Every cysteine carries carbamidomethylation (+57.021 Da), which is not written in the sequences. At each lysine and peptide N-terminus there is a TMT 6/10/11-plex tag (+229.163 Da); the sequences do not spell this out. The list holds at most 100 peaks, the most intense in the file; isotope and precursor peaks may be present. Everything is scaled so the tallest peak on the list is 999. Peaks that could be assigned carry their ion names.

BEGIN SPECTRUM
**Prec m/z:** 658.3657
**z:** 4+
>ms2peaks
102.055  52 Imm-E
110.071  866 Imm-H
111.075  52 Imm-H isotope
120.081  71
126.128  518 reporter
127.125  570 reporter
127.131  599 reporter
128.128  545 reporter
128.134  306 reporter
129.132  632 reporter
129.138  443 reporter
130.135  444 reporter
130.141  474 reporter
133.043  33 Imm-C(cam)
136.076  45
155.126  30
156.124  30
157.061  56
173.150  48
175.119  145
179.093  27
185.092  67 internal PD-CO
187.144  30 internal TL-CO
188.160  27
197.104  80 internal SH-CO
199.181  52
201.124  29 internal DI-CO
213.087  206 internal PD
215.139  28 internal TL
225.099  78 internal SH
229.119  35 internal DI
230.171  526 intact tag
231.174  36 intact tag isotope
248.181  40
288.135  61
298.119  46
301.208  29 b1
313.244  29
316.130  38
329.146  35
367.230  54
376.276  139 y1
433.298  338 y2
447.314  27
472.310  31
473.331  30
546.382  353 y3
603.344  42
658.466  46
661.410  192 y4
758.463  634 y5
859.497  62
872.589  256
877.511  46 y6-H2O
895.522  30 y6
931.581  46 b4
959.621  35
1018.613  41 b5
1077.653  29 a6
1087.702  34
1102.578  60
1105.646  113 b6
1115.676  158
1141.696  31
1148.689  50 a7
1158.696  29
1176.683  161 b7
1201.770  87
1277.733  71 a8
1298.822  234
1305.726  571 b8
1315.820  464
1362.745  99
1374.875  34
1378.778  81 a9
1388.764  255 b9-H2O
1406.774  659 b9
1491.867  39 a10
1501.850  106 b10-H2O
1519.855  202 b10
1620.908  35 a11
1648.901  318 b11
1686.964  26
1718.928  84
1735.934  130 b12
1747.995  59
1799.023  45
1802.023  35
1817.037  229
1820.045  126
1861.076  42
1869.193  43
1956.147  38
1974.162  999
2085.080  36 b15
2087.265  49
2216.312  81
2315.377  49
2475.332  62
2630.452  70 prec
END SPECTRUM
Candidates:
1. AKLCSSAETLESHPDIGK (prob. 99%)
PTMs: only the fixed ones
Calculated monoisotopic mass: 2629.4354 Da
Error: -0.6 ppm
Explained intensity: 71%
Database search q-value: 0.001
Species: Homo sapiens
Observed mass: 2629.434 Da
Order not fixed by the main ion series: K2-C4

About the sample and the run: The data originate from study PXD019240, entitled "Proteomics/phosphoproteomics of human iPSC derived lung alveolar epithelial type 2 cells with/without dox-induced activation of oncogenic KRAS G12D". The sample is from Homo sapiens. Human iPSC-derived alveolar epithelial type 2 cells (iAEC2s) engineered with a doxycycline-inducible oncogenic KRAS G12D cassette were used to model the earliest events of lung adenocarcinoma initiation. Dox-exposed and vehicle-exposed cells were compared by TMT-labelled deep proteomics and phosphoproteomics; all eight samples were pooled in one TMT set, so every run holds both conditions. Sample details: strain: iPSC line with NKX2-1 GFP and SFTPC tdTomato reporters; material: iPSC-derived alveolar epithelial type 2 cells; genotype: doxycycline-inducible KRAS G12D in AAVS1; extract: whole proteome; tmt mix: doxycycline vs vehicle. Digest: trypsin. The instrument used was Q Exactive HF-X. Processing: isotope clusters collapsed and converted to charge 1; other peaks left as measured.